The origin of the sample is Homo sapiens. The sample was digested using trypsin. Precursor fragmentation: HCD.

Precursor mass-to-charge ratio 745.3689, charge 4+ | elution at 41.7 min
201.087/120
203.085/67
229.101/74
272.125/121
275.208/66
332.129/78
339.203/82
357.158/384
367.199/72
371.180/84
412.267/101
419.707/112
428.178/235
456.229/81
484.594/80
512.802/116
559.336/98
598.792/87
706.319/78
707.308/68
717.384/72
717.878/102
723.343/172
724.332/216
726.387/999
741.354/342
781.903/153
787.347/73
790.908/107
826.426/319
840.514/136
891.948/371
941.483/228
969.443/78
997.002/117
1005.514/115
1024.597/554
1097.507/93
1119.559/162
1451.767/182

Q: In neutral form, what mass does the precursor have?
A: In daltons, 2977.446, from (m/z − 1.00728) × 4.

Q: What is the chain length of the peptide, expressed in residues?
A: 27 amino acid residues.

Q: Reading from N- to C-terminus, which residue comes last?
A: The residue is lysine (K).

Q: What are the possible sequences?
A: {"EAALNNQPMQVMAEPSNEPSPALFHKK": "very high, 99%"}

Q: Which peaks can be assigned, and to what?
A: 726.387 [y13 2+]; 1024.597 [y9]; 357.158 [int. QPM]; 891.948 [y16 2+]; 741.354 [b7]; 826.426 [y15 2+]; 428.178 [int. EPSN]; 941.483 [y17 2+]; 724.332 [b7-NH3]; 1451.767 [y13]; 723.343 [b7-H2O]; 1119.559 [y20 2+]; 781.903 [y14-H2O 2+]; 840.514 [y7]; 272.125 [b3]; 201.087 [b2]; 997.002 [y18-NH3 2+]; 512.802 [y9 2+]; 1005.514 [y18 2+]; 790.908 [y14 2+]; 717.878 [y13-NH3 2+]; 412.267 [y3]; 559.336 [y4]; 1097.507 [b10]; 456.229 [int. PMQV]; 484.594 [y13 3+]; 332.129 [int. MAE]; 969.443 [b9]; 229.101 [int. PM]; 717.384 [y13-H2O 2+]; 367.199 [b4-H2O]; 203.085 [int. MA]; 275.208 [y2]

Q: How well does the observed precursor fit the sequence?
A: The error is +1.3 ppm, given a calculated m/z of 745.3679.

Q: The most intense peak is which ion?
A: Identity of m/z 726.387: y13 2+ - the last 13 residues (PSNEPSPALFHKK), charge 2+.

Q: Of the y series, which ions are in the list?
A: y2, y3, y4, y7, y9, y13, y14, y15, y16, y17, y18 and y20.

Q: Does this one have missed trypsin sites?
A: 1 skipped, after K26.